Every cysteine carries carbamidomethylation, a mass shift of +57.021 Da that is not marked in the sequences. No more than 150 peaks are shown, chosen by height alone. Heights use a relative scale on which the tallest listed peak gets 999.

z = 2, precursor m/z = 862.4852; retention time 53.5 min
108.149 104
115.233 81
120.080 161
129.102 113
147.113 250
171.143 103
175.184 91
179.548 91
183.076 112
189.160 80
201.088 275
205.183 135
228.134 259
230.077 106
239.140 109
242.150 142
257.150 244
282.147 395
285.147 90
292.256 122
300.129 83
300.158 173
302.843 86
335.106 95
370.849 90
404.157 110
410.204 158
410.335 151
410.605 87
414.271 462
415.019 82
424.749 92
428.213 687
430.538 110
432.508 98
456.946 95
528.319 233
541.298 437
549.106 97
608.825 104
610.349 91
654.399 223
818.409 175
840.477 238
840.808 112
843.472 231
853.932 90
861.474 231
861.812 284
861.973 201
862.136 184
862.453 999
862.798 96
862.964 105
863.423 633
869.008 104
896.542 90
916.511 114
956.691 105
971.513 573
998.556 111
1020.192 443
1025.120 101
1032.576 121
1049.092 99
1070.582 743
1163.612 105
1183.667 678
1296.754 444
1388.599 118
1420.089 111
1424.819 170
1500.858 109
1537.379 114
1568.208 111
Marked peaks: y1 (147.113) | y4 (414.271) | y5 (528.319) | y9 (971.513) | y10 (1070.582) | y11 (1183.667) | y12 (1296.754) | y13 (1424.819) | b2 (201.088) | b3 (300.158) | b4 (428.213) | b5 (541.298) | y1-18 (129.102) | b2-18 (183.076) | b3-18 (282.147) | b4-18 (410.204) | internal-VQ (228.134) | internal-QL (242.150)
Best match: (ac)-ASVQLLVQDSLNPAVK, probability 0.99
Mods: acetylation on the N-terminus | Calculated mass: 1722.9516 Da | Precursor mass error: +2.5 ppm | Backbone bonds with an ion: 9 of 15 | From protein: Integrin alpha-IIb (ITGA2B, P08514) | Observed mass: 1722.956 Da

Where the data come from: Material from Homo sapiens was analysed. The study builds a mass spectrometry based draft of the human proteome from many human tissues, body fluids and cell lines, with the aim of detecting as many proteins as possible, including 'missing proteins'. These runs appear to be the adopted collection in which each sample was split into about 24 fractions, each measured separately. Protein cleavage by trypsin. Ion dissociation was performed by HCD.